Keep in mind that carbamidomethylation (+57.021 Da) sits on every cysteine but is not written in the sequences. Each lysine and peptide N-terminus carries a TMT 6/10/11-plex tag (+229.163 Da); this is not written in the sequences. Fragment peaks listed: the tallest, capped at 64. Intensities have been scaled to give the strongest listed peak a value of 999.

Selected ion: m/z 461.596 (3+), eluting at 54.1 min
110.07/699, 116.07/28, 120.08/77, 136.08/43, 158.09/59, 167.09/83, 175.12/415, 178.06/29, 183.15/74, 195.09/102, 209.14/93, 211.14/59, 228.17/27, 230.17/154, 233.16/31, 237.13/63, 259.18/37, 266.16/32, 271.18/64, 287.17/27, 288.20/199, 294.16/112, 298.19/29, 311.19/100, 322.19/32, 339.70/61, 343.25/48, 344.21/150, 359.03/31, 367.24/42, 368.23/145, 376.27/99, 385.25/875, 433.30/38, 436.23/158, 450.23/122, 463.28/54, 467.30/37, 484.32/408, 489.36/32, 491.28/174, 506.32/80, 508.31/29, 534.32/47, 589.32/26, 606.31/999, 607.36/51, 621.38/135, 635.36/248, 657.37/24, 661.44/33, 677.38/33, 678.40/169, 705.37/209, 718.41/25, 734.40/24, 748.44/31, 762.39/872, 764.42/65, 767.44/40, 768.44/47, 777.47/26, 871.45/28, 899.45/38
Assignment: NFDVGHVPIR (0.99)
Formula: C60[13C]4H100N17[15N]O16 | Matched intensity: 83% | Bond coverage: 9 of 9 | Source protein: Methionine aminopeptidase 2 (METAP2, A0ABI7ZX71) | Measured neutral mass: 1381.766 Da | Residues whose order the peaks leave open: none
Fragment assignments: 110.07 -> H immonium | 120.08 -> F immonium | 158.09 -> y1-NH3 | 167.09 -> internal GH-CO | 175.12 -> y1 | 183.15 -> internal PI-CO | 195.09 -> internal GH | 209.14 -> internal HV-CO | 211.14 -> internal PI | 230.17 -> tag ion | 237.13 -> internal HV | 271.18 -> y2-NH3 | 288.20 -> y2 | 294.16 -> internal VGH | 311.19 -> y5++ | 339.70 -> y6++ | 344.21 -> b1 | 367.24 -> y3-H2O | 368.23 -> y3-NH3 | 385.25 -> y3 | 450.23 -> b6++ | 463.28 -> a2 | 467.30 -> y4-NH3 | 484.32 -> y4 | 491.28 -> b2 | 606.31 -> b3 | 621.38 -> y5 | 677.38 -> a4 | 678.40 -> y6 | 705.37 -> b4 | 734.40 -> a5 | 762.39 -> b5 | 777.47 -> y7 | 871.45 -> a6 | 899.45 -> b6

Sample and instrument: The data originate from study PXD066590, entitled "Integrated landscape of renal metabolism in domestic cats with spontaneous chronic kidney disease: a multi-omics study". Species: Felis catus. Sample details: material: kidney cortex. Peptides were generated by digestion with trypsin. The instrument used was Orbitrap Fusion Lumos.